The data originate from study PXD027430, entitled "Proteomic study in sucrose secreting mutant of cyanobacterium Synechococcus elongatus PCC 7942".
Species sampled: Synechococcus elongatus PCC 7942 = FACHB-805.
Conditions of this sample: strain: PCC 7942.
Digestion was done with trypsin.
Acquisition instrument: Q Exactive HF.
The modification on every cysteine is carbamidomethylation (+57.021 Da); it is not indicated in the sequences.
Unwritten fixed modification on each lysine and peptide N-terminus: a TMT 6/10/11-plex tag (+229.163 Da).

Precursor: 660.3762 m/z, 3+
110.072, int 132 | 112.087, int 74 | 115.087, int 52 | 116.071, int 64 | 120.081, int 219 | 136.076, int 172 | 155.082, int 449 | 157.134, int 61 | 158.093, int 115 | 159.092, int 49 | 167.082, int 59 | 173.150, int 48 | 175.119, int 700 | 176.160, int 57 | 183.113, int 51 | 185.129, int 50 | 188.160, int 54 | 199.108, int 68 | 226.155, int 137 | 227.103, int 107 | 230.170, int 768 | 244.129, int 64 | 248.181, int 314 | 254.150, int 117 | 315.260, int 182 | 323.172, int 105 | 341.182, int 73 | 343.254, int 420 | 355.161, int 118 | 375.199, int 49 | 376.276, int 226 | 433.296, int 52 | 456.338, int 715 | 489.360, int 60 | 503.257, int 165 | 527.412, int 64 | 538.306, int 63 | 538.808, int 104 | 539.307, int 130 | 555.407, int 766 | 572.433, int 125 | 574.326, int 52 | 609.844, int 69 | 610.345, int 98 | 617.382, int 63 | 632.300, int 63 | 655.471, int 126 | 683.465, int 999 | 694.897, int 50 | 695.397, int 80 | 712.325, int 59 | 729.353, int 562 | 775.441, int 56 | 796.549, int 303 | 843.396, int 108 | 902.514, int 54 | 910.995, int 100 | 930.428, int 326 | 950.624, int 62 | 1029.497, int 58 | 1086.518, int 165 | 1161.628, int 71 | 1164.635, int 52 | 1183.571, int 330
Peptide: ILVQLPGVSNPEQAER
Probability correct: 0.99
Mods: only the fixed ones
Formula: C84[13C]4H148N23[15N]O27
Residues whose order the peaks leave open: A14-E15
Peak identities:
- immonium R-NH3, 112.09
- PG internal, 155.08
- y1-NH3, 158.09
- y1, 175.12
- PE-CO internal, 199.11
- PE internal, 227.10
- intact tag, 230.17
- GVS internal, 244.13
- PGV internal, 254.15
- a1, 315.26
- PGVS internal, 341.18
- b1, 343.25
- PEQ internal, 355.16
- y3, 375.20
- b2, 456.34
- y4, 503.26
- a3, 527.41
- b3, 555.41
- y5, 632.30
- a4, 655.47
- b4, 683.47
- y6-NH3, 712.33
- y6, 729.35
- b5, 796.55
- y7, 843.40
- y8, 930.43
- b7, 950.62
- y9, 1029.50
- y10, 1086.52
- y11, 1183.57